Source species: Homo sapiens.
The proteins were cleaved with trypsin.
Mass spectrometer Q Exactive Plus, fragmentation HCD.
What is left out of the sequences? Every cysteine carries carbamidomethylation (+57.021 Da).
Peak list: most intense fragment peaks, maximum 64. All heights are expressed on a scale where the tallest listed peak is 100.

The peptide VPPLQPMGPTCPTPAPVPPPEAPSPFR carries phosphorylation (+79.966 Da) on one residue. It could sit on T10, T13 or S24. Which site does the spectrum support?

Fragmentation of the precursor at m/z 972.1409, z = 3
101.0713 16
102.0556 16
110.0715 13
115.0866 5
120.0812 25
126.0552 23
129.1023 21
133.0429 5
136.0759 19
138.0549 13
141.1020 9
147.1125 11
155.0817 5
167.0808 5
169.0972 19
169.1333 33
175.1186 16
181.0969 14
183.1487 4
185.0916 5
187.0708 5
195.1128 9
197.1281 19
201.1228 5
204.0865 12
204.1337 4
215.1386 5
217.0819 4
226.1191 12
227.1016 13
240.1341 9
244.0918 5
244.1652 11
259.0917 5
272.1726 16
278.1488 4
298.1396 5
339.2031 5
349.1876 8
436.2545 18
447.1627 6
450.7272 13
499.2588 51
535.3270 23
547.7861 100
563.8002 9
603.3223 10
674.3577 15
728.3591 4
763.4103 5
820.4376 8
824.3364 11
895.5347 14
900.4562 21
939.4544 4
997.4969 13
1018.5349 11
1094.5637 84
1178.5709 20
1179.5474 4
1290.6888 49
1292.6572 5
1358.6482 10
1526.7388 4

Site: T13. Peptide: VPPLQPMGPTCPT(ph)PAPVPPPEAPSPFR. The ions b10 at 1018.5349 and b11 at 1178.5709 fit T13 and not T10. When tested against y9^2 at 499.2588, y10^2 at 547.7861 and y10 at 1094.5637, the placement at T13 holds and the placement at S24 does not.

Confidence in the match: 98%
Peaks accounted for: {"101.0713": "immonium Q", "102.0556": "immonium E", "120.0812": "immonium F", "133.0429": "immonium C(cam)", "141.1020": "int(PA-CO)", "155.0817": "int(GP)", "167.0808": "int(PS-H2O)", "169.0972": "int(PA)", "169.1333": "a2", "175.1186": "y1", "185.0916": "int(PS)", "195.1128": "int(PP)", "197.1281": "b2", "226.1191": "int(QP)", "227.1016": "int(PE)", "298.1396": "int(PEA)", "339.2031": "int(PLQ)", "436.2545": "int(PPLQ)", "447.1627": "int(PT(ph)PA)", "450.7272": "y8^2", "499.2588": "y9^2", "535.3270": "b5", "547.7861": "y10^2", "603.3223": "y5", "674.3577": "y6", "763.4103": "b7", "820.4376": "b8", "900.4562": "y8", "997.4969": "y9", "1018.5349": "b10", "1094.5637": "y10", "1178.5709": "b11", "1290.6888": "y12", "1358.6482": "b13-H3PO4", "1526.7388": "b15-H3PO4"}